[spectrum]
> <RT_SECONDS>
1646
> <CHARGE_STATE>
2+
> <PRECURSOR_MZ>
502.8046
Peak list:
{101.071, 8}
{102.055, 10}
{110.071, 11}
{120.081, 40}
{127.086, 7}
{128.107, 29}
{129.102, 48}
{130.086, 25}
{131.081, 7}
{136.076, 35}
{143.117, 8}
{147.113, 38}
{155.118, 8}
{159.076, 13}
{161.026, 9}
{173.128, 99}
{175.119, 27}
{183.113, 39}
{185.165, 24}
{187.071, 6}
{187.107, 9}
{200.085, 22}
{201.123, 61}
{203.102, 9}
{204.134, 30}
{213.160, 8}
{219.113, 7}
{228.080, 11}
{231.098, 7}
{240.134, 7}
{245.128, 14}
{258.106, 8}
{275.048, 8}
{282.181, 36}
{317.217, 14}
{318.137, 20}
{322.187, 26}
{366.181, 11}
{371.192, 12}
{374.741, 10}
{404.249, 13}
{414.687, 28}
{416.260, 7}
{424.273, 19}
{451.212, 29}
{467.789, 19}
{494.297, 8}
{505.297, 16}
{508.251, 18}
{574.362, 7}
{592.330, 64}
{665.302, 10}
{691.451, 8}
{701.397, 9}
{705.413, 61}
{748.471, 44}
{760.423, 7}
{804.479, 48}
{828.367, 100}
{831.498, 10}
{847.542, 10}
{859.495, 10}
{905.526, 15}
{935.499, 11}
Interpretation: VTVISTSIGK (99%)
Mass error: +3.3 ppm
Backbone bonds with an ion: 9 of 9
Residues whose order the peaks leave open: none
Assignments: y1-H2O at 129.102; y1-NH3 at 130.086; y1 at 147.113; a2 at 173.128; b2-H2O at 183.113; int VI-CO at 185.165; y2-NH3 at 187.107; b2 at 201.123; y2 at 204.134; int VI at 213.160; b3-H2O at 282.181; y3 at 317.217; y4 at 404.249; y5 at 505.297; y6 at 592.330; y7 at 705.413; y8 at 804.479; y9 at 905.526

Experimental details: Sample origin: Nicotiana benthamiana. Recorded for this sample: material: leaf GFP affinity capture eluate; extract: GFP-Trap pull-down, in-gel trypsin digest. The peptides result from digestion with trypsin. Instrument = Q Exactive.